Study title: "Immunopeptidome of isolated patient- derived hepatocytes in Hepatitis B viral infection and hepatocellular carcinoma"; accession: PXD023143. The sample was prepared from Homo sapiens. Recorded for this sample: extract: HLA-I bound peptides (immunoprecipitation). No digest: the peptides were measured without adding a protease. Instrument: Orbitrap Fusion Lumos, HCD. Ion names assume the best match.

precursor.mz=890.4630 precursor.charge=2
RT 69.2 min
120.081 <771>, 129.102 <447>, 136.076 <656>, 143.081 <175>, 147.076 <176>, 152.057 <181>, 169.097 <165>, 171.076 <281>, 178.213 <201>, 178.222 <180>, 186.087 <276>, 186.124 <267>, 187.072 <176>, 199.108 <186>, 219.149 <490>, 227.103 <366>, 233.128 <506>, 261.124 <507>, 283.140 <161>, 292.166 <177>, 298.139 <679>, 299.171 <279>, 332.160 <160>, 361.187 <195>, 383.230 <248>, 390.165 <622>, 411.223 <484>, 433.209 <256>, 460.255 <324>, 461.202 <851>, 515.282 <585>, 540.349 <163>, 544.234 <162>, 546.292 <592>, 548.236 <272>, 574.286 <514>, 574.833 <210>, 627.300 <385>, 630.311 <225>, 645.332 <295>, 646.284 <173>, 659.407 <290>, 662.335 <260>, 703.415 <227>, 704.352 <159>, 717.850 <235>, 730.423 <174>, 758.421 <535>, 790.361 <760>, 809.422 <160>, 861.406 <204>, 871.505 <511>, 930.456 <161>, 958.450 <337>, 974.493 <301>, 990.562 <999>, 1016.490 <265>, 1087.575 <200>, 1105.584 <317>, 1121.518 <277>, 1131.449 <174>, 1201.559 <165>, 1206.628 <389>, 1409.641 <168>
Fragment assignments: y(6) 659.407, y(9) 990.562, y(10) 1105.584, y(11) 1206.628, b(2) 261.124, b(3) 390.165, b(4) 461.202, b(5) 574.286, b(7) 790.361, b(9) 958.450, b(10) 1121.518, b(13)++ 717.850, y(10)-H2O 1087.575, a(2) 233.128, a(4) 433.209, a(5) 546.292, a(9) 930.456, int(PEA) 298.139, int(GQI) 299.171, int(PAY) 332.160, int(PEAI) 411.223, int(PAYK) 460.255, int(PEAITD) 627.300, int(PAYKGQ) 645.332, immonium Y 136.076
Interpretation: YPEAITDPAYKGQILT (firm, 98%)
Modifications: none
Molecular formula: C82H126N18O26
Theoretical neutral mass: 1778.9091 Da
Mass error: +1.3 ppm
Share of listed intensity explained: 52%
Cleavages seen: 9 of 15
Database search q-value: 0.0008
Species: Homo sapiens
Precursor neutral mass: 1778.911 Da
Residues the ladder does not order: Y1-P2, P8-A9, K11-Q13, I14-T16